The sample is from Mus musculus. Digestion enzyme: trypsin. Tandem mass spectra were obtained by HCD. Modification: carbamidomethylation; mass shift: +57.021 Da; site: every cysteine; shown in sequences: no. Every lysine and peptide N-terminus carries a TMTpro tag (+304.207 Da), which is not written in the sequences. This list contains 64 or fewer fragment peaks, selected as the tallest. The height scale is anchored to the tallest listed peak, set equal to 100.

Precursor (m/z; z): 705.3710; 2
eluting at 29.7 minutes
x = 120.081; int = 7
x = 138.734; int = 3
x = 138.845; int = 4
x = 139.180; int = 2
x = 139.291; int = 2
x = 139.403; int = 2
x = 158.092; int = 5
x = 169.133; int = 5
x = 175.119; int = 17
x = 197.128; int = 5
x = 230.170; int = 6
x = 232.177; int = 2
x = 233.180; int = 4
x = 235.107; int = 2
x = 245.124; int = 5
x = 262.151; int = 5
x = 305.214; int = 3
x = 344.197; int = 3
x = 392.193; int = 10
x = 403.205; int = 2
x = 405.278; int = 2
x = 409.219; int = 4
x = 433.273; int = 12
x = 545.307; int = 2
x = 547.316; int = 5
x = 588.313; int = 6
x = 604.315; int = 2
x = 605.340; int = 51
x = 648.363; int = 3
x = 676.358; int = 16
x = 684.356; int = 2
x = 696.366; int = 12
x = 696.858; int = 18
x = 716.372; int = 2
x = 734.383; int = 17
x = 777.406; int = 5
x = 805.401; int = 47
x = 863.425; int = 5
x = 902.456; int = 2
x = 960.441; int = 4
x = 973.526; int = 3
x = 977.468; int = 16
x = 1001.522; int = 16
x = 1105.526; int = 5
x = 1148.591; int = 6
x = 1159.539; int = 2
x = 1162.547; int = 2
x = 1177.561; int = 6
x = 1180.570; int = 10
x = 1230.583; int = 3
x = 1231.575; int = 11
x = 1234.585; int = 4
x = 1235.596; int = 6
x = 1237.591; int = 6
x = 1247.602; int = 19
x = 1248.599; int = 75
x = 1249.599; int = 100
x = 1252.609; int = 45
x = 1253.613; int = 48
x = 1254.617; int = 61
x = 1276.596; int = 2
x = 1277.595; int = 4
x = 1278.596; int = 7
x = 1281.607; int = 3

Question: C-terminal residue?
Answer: R, arginine.

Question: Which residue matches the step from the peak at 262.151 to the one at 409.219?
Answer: The match is phenylalanine (F): gap 147.068, residue mass 147.068.

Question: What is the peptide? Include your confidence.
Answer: QNEEPVFSR (confidence 0.99)

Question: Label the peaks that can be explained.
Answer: y1 (175.119), y2 (262.151), y3 (409.219), y5 (605.340), y6 (734.383), y7 (863.425), y8 (977.468), b1 (433.273), b2 (547.316), b3 (676.358), b4 (805.401), b5 (902.456), b6 (1001.522), b7 (1148.591), y1-NH3 (158.092), y2-NH3 (245.124), y3-NH3 (392.193), y5-NH3 (588.313), y6-H2O (716.372), y8-NH3 (960.441), a1 (405.278), a3 (648.363), a4 (777.406), a6 (973.526), p-H2O++ (696.366), p-NH3++ (696.858), internal PVF (344.197), imm F (120.081), intact tag (305.214)

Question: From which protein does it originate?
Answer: Inactive dipeptidyl peptidase 10 (Dpp10, Q6NXK7), residues 372 to 380.